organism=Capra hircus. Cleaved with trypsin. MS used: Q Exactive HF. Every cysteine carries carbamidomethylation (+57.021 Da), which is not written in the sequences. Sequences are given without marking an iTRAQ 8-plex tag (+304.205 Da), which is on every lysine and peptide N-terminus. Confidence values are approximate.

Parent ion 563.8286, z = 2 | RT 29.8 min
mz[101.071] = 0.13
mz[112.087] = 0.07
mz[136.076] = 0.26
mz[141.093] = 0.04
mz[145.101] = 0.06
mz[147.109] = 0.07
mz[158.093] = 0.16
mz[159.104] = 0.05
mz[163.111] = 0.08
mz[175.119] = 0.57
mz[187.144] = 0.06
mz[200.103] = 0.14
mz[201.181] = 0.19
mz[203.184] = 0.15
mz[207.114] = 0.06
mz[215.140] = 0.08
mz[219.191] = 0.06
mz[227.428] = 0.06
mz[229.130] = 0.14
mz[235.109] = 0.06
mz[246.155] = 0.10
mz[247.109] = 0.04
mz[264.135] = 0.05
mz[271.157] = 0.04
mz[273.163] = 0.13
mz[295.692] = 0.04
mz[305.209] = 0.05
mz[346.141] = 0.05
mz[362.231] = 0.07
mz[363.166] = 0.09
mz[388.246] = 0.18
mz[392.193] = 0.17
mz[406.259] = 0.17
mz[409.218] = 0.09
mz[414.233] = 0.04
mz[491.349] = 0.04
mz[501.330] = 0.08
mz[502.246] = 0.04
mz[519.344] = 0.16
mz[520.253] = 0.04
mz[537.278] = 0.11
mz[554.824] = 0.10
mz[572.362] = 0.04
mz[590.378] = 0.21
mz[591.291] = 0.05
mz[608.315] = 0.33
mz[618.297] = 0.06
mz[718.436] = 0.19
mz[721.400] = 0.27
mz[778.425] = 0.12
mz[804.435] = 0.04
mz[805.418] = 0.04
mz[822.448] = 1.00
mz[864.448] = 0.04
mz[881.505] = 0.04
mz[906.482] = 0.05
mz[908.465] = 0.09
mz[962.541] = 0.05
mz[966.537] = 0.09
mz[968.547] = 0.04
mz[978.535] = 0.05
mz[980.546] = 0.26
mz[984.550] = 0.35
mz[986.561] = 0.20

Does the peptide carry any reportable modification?
No, none to report.

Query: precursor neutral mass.
1125.643 Da, from (m/z − 1.00728) × 2.

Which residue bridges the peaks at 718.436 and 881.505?
Gap of 163.069 observed, consistent with residue mass 163.063 for tyrosine (Y).

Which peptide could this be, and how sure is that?
1. TIAQYAR (99%)

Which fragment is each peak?
175.119,y1
246.155,y2
409.218,y3
537.278,y4
608.315,y5
721.400,y6
406.259,b1
519.344,b2
590.378,b3
718.436,b4
881.505,b5
158.093,y1-NH3
229.130,y2-NH3
392.193,y3-NH3
520.253,y4-NH3
591.291,y5-NH3
501.330,b2-H2O
572.362,b3-H2O
491.349,a2
554.824,p-H2O²⁺
200.103,int AQ
207.114,int YA-CO
235.109,int YA
363.166,int AQY
101.071,imm Q
112.087,imm R-NH3
136.076,imm Y